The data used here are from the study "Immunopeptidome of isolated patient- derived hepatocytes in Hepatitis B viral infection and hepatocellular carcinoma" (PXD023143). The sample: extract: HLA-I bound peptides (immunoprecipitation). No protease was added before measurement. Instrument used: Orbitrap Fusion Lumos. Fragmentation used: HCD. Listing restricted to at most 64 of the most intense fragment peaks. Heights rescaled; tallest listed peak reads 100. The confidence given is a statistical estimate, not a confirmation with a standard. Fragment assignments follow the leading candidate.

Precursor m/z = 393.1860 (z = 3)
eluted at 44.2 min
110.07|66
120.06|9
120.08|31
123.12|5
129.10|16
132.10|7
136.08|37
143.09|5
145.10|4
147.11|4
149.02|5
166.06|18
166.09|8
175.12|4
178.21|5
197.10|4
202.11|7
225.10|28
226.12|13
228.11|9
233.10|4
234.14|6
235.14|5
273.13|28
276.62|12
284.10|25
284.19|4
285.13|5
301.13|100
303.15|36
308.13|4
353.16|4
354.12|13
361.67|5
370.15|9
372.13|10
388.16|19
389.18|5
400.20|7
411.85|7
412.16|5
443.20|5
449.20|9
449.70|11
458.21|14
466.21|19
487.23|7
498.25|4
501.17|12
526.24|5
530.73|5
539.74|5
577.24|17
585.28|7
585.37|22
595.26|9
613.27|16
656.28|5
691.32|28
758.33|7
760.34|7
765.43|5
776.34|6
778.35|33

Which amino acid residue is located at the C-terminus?
Residue: phenylalanine (F).

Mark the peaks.
y1 (166.09), y2 (303.15), y3 (466.21), y5 (691.32), y6 (778.35), y7^2+ (458.21), y8^2+ (539.74), b3 (400.20), b4 (487.23), y2-H2O (285.13), y4-NH3 (577.24), y6-H2O (760.34), y7-H2O^2+ (449.20), y8-H2O^2+ (530.73), a2 (235.14), internal HS-CO (197.10), internal HS (225.10), internal PQ (226.12), internal YH-CO (273.13), internal YH (301.13), internal YHS-H2O (370.15), internal YHS (388.16), internal PQY (389.18), internal PQYH (526.24), immonium H (110.07), immonium F (120.08), immonium Y (136.08)

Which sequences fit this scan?
1) VYHSPQYHF (0.99)

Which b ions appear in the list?
b3 and b4.